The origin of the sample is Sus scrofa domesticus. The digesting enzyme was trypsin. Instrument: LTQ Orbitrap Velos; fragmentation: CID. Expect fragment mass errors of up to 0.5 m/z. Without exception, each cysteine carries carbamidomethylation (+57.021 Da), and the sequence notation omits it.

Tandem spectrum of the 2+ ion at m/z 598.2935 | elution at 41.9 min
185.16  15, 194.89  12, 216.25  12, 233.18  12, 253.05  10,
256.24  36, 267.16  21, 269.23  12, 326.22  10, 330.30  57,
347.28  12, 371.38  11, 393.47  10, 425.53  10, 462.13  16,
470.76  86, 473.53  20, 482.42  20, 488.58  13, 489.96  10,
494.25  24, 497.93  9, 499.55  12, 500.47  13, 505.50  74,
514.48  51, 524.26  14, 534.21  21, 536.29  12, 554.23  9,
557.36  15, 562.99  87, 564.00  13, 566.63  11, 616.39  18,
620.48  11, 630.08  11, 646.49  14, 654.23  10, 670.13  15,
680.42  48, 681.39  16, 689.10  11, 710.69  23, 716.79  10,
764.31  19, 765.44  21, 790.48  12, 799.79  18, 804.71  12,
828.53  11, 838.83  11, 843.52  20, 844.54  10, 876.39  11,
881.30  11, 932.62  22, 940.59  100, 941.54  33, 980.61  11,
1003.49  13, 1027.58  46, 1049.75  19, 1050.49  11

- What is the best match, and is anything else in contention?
  #1 APSPYWTM(ox)VK | secure

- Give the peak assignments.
  256.24 [b3], 470.76 [y7++], 494.25 [y4], 505.50 [y8-H2O++], 514.48 [y8++], 562.99 [y9++], 680.42 [y5], 681.39 [y5 M+1], 843.52 [y6], 844.54 [y6 M+1], 940.59 [y7], 941.54 [y7 M+1], 1027.58 [y8]

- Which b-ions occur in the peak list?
  b3.